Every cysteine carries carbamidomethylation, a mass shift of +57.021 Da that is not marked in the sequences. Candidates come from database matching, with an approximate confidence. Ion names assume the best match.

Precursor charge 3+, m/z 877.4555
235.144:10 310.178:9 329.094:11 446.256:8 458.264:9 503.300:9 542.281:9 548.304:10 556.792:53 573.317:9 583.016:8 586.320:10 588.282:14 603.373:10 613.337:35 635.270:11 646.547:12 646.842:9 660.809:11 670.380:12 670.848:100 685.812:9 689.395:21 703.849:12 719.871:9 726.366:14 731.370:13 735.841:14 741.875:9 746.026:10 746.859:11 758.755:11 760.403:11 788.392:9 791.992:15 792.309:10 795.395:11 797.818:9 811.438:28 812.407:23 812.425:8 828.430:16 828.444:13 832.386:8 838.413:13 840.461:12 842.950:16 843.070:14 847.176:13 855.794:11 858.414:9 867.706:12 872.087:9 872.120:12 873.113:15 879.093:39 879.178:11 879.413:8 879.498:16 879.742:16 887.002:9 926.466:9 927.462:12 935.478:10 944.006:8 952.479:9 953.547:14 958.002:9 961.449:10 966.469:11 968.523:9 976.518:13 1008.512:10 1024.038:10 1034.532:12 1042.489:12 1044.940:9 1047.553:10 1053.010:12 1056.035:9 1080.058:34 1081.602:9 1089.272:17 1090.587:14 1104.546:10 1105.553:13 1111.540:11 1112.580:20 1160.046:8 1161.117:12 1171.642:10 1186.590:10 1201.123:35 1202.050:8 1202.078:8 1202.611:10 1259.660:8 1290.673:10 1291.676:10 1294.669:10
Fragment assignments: none
Top hit: unknown

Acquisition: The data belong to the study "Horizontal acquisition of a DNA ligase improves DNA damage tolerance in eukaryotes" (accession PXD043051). The biological source of the sample is Adineta vaga. Conditions of this sample: material: whole animal soluble protein extract. The proteins had been digested by trypsin. Source instrument: timsTOF Pro.